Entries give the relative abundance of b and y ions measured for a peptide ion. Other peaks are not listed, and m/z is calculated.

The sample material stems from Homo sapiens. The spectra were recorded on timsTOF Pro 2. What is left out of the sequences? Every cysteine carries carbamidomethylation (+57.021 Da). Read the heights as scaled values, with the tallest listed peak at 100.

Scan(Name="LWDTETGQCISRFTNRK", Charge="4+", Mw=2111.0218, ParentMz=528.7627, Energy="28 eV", mz_values=np.array([300.171, 415.198, 417.257, 511.299, 516.245, 591.314, 645.288, 655.343, 683.854, 734.378, 746.336, 798.899]), intensity_values=np.array([63, 72, 50, 100, 72, 52, 68, 69, 83, 76, 35, 66]), assignment=["b2", "b3", "y3", "y8²⁺", "b4", "y9²⁺", "b5", "y10²⁺", "y11²⁺", "y12²⁺", "b6", "y13²⁺"])

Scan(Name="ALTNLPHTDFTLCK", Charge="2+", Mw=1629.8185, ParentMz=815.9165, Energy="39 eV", mz_values=np.array([286.176, 307.143, 400.219, 420.228, 513.303, 668.344, 747.415, 783.371, 848.462, 884.418, 963.489, 1021.477, 1118.530, 1211.605, 1231.614, 1324.690, 1345.657, 1446.705, 1484.720]), intensity_values=np.array([54, 36, 68, 79, 99, 37, 54, 44, 42, 31, 59, 42, 100, 21, 29, 46, 36, 63, 23]), assignment=["b3", "y2", "b4", "y3", "b5", "y5", "b7", "y6", "b8", "y7", "b9", "y8", "y9", "b11", "y10", "b12", "y11", "y12", "b13"])

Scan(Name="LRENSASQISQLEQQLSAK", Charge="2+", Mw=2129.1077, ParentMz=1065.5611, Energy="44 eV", mz_values=np.array([218.150, 270.192, 305.182, 999.522, 1086.554, 1131.600, 1327.696]), intensity_values=np.array([48, 100, 59, 36, 24, 32, 24]), assignment=["y2", "b2", "y3", "b9", "b10", "y10", "b12"])

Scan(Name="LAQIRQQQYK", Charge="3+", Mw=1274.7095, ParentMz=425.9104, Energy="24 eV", mz_values=np.array([310.176, 313.187, 425.730, 438.235, 482.272, 546.301, 565.309, 566.293, 581.820, 694.352, 710.431, 850.453, 963.537]), intensity_values=np.array([12, 12, 18, 12, 13, 11, 11, 14, 100, 11, 11, 7, 16]), assignment=["y2", "b3", "y6²⁺", "y3", "y7²⁺", "y8²⁺", "b9²⁺", "y4", "y9²⁺", "y5", "b6", "y6", "y7"])

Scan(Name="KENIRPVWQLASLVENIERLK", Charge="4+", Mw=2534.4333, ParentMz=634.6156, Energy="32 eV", mz_values=np.array([451.259, 500.793, 545.341, 557.335, 576.320, 600.851, 632.862, 636.370, 641.373, 658.425, 668.380, 692.912, 711.896, 756.941, 768.438, 772.468, 817.972, 837.494, 882.494, 901.510, 939.515, 1000.579, 1023.573, 1026.092, 1151.632, 1200.695, 1264.716, 1535.869]), intensity_values=np.array([68, 65, 48, 46, 62, 76, 52, 31, 39, 100, 49, 12, 88, 38, 68, 43, 55, 19, 62, 62, 4, 57, 37, 52, 22, 28, 39, 9]), assignment=["y7²⁺", "y8²⁺", "y4", "y9²⁺", "b9²⁺", "y10²⁺", "b10²⁺", "y11²⁺", "b5", "y5", "b11²⁺", "y12²⁺", "b12²⁺", "y13²⁺", "b13²⁺", "y6", "b14²⁺", "b7", "b15²⁺", "y7", "b16²⁺", "y8", "b8", "y17²⁺", "b9", "y10", "b10", "b13"])

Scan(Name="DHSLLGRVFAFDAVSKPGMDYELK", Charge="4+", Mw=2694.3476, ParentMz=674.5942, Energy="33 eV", mz_values=np.array([253.093, 260.197, 312.161, 340.125, 390.212, 476.726, 513.280, 548.799, 566.293, 622.333, 667.330, 669.342, 679.846, 715.365, 764.899, 779.416, 800.390, 855.392, 952.444, 1080.539, 1243.658]), intensity_values=np.array([69, 46, 52, 45, 78, 57, 59, 62, 31, 48, 75, 61, 49, 73, 68, 32, 21, 47, 100, 19, 35]), assignment=["b2", "y2", "b6²⁺", "b3", "b7²⁺", "y8²⁺", "b9²⁺", "b10²⁺", "b5", "b11²⁺", "y5", "y12²⁺", "b12²⁺", "b13²⁺", "b14²⁺", "b7", "y14²⁺", "y7", "y8", "y9", "b11"])

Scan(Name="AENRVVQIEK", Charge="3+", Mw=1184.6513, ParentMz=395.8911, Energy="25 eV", mz_values=np.array([236.119, 276.155, 335.188, 389.239, 471.231, 493.293, 517.298, 557.814, 570.299, 616.366, 669.368]), intensity_values=np.array([76, 59, 57, 12, 86, 65, 51, 100, 52, 46, 22]), assignment=["b4²⁺", "y2", "b6²⁺", "y3", "b4", "y8²⁺", "y4", "y9²⁺", "b5", "y5", "b6"])